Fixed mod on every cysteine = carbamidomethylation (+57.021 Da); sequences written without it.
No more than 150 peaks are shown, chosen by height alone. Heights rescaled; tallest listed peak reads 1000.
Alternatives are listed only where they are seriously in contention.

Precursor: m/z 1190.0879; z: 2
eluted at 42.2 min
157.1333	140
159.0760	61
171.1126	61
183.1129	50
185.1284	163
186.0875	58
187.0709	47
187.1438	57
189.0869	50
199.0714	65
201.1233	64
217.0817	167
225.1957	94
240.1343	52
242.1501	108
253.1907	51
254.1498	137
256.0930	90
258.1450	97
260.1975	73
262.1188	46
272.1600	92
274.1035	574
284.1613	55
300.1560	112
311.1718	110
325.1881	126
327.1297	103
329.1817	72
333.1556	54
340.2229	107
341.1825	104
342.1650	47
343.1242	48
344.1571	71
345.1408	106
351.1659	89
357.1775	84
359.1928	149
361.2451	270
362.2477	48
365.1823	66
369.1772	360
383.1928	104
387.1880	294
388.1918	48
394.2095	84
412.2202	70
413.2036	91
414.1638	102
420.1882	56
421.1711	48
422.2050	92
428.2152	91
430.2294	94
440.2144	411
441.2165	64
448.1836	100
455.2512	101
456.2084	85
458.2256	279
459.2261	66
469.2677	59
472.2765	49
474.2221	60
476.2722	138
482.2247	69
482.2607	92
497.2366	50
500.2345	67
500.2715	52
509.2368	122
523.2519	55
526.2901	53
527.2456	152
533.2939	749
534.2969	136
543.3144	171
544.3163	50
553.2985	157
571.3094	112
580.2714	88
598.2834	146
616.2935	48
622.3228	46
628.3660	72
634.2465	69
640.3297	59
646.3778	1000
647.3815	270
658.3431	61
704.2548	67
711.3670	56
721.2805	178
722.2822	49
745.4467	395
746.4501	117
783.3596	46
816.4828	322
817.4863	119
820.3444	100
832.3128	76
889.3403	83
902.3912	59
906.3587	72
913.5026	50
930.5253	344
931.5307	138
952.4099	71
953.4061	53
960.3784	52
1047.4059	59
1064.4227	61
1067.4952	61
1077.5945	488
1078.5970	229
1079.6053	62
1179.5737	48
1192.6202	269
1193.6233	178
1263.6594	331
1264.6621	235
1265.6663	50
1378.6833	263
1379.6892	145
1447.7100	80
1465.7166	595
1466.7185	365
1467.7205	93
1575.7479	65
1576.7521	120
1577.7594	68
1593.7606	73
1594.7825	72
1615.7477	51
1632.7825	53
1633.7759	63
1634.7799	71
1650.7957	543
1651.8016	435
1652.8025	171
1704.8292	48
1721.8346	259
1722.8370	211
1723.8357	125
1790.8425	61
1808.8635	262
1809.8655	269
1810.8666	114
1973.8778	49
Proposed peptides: {"ALSEGLSAGQSDADFNAVLGDTIK": "99%"}
Elemental formula: C101H163N27O39
Bond coverage: 19 of 23
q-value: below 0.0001
Protein match: Fructose-bisphosphate aldolase class 1 (fda, A5FLD7)
Protein positions: 267-290
Organism: Flavobacterium johnsoniae
Residues whose order the peaks leave open: A1-L2, E4-G5, G9-Q10, I23-K24
Ions assigned:
y2 260.1975
y3 361.2451
y4 476.2722
y5 533.2939
y6 646.3778
y7 745.4467
y8 816.4828
y9 930.5253
y10 1077.5945
y11 1192.6202
y12 1263.6594
y13 1378.6833
y14 1465.7166
y16 1650.7957
y17 1721.8346
y18 1808.8635
b2 185.1284
b3 272.1600
b5 458.2256
b6 571.3094
b7 658.3431
y6-H2O 628.3660
y9-NH3 913.5026
y14-H2O 1447.7100
y15-NH3 1576.7521
y16-H2O 1632.7825
y16-NH3 1633.7759
y18-H2O 1790.8425
b3-H2O 254.1498
b4-H2O 383.1928
b5-H2O 440.2144
b6-H2O 553.2985
b7-H2O 640.3297
b8-H2O 711.3670
a2 157.1333
a5 430.2294
a6 543.3144
internal-SA 159.0760
internal-GL 171.1126
internal-LS-H2O 183.1129
internal-GQ 186.0875
internal-EG 187.0709
internal-SE-CO 189.0869
internal-SE-H2O 199.0714
internal-LS 201.1233
internal-SE 217.0817
internal-GLS-H2O 240.1343
internal-SEG-H2O 256.0930
internal-GLS 258.1450
internal-FN 262.1188
internal-SEG 274.1035
internal-EGL 300.1560
internal-GLSA 329.1817
internal-FNA 333.1556
internal-SAGQ 344.1571
internal-LSEG 387.1880
internal-ADFN 448.1836
y3 13C 362.2477
internal-LSEG 13C 388.1918
b5-H2O 13C 441.2165
b5 13C 459.2261
y5 13C 534.2969
a6 13C 544.3163
y6 13C 647.3815
y7 13C 746.4501
y8 13C 817.4863
y9 13C 931.5307
y10 13C 1078.5970
y10 13C2 1079.6053
y11 13C 1193.6233
y12 13C 1264.6621
y12 13C2 1265.6663
y13 13C 1379.6892
y14 13C 1466.7185
y14 13C2 1467.7205
y15-NH3 13C 1577.7594
y16-NH3 13C 1634.7799
y16 13C 1651.8016
y16 13C2 1652.8025
y17 13C 1722.8370
y17 13C2 1723.8357
y18 13C 1809.8655
y18 13C2 1810.8666

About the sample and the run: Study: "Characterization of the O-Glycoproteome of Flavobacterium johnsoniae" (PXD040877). Source organism: Flavobacterium johnsoniae UW101. Conditions of this sample: strain: UW101; extract: SDS-PAGE gel bands, trypsin digest. The peptides result from digestion with trypsin. Which instrument? Orbitrap Fusion Lumos.